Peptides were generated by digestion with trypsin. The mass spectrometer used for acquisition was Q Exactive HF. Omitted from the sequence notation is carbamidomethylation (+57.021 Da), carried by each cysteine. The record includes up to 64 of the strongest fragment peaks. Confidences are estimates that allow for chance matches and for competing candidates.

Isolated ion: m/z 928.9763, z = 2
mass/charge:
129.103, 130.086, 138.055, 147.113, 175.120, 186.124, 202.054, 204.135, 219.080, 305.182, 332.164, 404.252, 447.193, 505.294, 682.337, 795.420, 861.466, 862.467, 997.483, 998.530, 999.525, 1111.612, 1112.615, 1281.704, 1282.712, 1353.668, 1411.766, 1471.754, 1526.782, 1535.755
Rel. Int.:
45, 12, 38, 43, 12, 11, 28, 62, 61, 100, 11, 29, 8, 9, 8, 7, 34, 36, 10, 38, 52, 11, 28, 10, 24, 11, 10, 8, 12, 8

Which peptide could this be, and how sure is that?
1) AM[Oxidation]LDEGLLHGDALTVTGK (almost certain)

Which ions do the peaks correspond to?
147.113 → y1
204.135 → y2
305.182 → y3
404.252 → y4
505.294 → y5
861.466 → y9
998.530 → y10
1111.612 → y11
1281.704 → y13
219.080 → b2
332.164 → b3
447.193 → b4
129.103 → y1-18
130.086 → y1-17
186.124 → y2-18
682.337 → b7-64
795.420 → b8-64
862.467 → y9 isotope

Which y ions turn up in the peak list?
y1, y2, y3, y4, y5, y9, y10, y11 and y13.